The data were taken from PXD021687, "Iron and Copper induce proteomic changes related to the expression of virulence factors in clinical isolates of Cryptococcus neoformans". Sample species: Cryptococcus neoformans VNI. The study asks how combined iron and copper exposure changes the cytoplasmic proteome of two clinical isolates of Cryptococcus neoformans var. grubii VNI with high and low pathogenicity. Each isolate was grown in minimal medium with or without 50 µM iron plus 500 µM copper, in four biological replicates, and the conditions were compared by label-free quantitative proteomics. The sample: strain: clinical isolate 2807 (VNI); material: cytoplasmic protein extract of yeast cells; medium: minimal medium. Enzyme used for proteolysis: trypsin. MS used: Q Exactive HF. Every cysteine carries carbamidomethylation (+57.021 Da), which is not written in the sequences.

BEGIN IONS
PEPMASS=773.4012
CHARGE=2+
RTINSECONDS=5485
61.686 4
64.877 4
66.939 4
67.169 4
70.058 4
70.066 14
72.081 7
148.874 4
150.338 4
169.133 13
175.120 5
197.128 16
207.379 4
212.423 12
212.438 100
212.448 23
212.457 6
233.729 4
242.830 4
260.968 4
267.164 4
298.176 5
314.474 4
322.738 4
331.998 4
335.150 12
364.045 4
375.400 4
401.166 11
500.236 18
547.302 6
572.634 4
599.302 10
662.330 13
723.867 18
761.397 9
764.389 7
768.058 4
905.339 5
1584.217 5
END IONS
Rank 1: VPTSDVSVVDLVCR
Conf.: 0.99
Molecular formula: C65H112N18O23S; Cleavages seen: 10 of 13; Protein: Glyceraldehyde-3-phosphate dehydrogenase (CNAG_06699, J9VRH1); Species: Cryptococcus neoformans; Observed mass: 1544.788 Da
Labelled peaks: y13 2+ 723.867 | b5 500.236 | b2 197.128 | imm(P) 70.066 | a2 169.133 | y5 662.330 | y2 335.150 | int(PTSD) 401.166 | b6 599.302 | y6 761.397 | imm(V) 72.081 | precursor-H2O 2+ 764.389 | y4 547.302 | b3 298.176 | y1 175.120